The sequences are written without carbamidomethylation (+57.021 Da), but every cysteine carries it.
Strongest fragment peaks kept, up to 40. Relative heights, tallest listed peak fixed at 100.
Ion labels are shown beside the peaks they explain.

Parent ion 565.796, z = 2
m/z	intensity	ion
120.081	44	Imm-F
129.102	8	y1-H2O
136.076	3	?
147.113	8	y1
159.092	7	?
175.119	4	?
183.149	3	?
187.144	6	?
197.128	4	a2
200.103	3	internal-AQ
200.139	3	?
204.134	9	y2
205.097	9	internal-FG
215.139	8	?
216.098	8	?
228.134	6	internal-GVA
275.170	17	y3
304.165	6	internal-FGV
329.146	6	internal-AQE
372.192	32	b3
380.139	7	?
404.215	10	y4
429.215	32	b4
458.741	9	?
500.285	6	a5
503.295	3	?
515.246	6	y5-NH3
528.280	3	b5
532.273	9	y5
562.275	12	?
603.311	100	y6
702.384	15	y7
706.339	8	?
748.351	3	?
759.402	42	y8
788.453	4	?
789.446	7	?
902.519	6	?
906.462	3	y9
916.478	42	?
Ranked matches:
1. [Gln->pyro-Glu]-QIFGVAQEAGK, 99%
Formula: C51H79N13O16
Calculated monoisotopic mass: 1129.5768 Da
Share of listed intensity explained: 73%
Protein's organism: Trichoplusia ni
Precursor neutral mass: 1129.577 Da
Residues whose order the peaks leave open: Q1-I2

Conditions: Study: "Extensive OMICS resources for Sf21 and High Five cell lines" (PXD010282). The study's record names Spodoptera frugiperda and Trichoplusia ni. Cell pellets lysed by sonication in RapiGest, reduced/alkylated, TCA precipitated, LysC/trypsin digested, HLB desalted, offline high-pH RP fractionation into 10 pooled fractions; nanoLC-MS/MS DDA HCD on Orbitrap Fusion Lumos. Sample details: strain: High Five; material: cells; extract: tryptic peptides, high pH reversed-phase prefractionated; method: MaxQuant Andromeda peak list, HCD FTMS. Protease: trypsin. Processing: isotope clusters collapsed and converted to charge 1; other peaks left as measured.